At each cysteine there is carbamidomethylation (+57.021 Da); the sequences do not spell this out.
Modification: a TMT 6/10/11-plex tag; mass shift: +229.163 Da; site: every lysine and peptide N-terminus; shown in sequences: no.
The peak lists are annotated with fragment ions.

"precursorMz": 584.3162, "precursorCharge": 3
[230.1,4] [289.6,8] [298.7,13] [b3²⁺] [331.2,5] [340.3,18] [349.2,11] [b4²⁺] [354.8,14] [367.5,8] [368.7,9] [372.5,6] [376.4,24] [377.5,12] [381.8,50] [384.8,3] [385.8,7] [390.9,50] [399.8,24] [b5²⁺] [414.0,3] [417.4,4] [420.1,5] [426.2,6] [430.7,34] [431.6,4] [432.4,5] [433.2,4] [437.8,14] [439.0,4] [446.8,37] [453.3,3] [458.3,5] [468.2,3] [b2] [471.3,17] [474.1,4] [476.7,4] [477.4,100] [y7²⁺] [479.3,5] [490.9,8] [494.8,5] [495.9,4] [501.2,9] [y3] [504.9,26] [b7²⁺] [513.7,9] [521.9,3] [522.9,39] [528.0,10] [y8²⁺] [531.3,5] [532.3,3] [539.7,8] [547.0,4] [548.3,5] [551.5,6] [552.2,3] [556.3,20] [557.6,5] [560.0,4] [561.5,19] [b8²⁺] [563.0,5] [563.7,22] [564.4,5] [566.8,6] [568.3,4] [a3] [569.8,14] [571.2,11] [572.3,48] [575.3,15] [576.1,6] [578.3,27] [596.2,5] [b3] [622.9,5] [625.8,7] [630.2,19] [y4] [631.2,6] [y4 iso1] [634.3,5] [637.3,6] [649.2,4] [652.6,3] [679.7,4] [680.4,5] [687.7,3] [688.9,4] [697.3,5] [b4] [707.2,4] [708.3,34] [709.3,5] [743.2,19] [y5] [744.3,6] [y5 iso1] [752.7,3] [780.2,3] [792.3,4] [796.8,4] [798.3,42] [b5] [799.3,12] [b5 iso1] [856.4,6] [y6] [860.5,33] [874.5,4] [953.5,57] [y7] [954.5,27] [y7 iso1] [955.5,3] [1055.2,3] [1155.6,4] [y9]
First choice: HTQTTPLIEYYR, probability 0.99
Modified residues: only the fixed ones; Chemical formula: C77[13C]4H124N19[15N]O23; Share of listed intensity explained: 34%; Cleavages seen: 8 of 11; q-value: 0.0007; Source protein: Adenylate kinase 2, mitochondrial (AK2, P54819); Species: Homo sapiens

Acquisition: This one is from Homo sapiens. Conditions of this sample: material: cells (streptavidin-enriched proximity-labeled proteins); genotype: doxycycline-inducible AT1R-APEX overexpression; extract: biotin-streptavidin enrichment; method: TMT multiplexed labeling, Orbitrap. Proteolysis: trypsin. Fragmentation was carried out by CID. The fragment scans are low resolution (about ±0.5 m/z).